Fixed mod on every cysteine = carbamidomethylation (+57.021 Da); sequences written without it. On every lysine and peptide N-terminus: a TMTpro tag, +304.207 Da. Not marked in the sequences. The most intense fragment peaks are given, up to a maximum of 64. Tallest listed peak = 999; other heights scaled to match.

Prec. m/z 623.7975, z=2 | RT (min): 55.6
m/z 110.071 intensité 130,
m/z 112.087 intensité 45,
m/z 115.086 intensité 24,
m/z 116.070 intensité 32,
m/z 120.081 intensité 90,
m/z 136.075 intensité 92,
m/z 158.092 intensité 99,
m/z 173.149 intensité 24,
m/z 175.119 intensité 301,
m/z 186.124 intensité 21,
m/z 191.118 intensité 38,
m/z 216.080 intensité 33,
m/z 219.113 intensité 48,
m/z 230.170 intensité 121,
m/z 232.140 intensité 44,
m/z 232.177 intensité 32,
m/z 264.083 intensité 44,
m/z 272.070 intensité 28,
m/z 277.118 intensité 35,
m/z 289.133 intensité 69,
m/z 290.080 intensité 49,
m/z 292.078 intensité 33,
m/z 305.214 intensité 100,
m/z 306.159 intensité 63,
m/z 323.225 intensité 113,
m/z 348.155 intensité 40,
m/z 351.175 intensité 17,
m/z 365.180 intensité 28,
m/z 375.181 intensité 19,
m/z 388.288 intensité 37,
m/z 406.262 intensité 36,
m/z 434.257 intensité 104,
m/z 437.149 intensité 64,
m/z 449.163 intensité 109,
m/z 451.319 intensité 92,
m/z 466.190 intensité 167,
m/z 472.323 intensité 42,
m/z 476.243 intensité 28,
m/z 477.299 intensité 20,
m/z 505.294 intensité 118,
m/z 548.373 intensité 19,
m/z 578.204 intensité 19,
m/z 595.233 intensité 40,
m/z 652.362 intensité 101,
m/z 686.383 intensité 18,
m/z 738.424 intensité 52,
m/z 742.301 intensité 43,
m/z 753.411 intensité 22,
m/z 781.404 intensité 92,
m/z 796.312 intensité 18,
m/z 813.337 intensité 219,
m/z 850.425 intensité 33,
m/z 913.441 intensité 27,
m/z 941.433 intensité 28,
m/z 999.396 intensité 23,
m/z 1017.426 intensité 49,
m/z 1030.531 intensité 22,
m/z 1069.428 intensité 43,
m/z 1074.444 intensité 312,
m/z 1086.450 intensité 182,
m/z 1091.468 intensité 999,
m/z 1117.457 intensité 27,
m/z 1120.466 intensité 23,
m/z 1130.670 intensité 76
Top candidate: EAFECMR
Certainty: confident
Elemental formula: C46[13C]7H84N12[15N]2O16S2 | Calculated mass: 1245.5807 Da | Error: -0.2 ppm | Bonds covered: 6 of 6 | Source protein: Elongator complex protein 1 (Elp1, Q7TT37) | Neutral mass: 1245.580 Da | Residues whose order the peaks leave open: none
Marked peaks: 175.119 y1 +R; 306.159 y2 +M; 466.190 y3 +C; 595.233 y4 +E; 742.301 y5 +F; 813.337 y6 +A; 434.257 b1 +E; 505.294 b2 +A; 652.362 b3 +F; 781.404 b4 +E; 941.433 b5 +C; 158.092 y1-NH3; 289.133 y2-NH3; 449.163 y3-NH3; 578.204 y4-NH3; 796.312 y6-NH3; 406.262 a1; 477.299 a2; 753.411 a4; 913.441 a5; 348.155 int. AFE; 437.149 int. FEC; 112.087 immonium R-NH3; 120.081 immonium F; 305.214 cleaved tag

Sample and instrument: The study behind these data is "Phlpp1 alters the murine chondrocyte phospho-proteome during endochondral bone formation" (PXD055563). Material from Mus musculus was analysed. Experimental condition: material: chondrocytes; extract: total protein (unenriched); fraction: 07. Peptides were produced with trypsin as the protease. Acquisition was done on Orbitrap Fusion Lumos.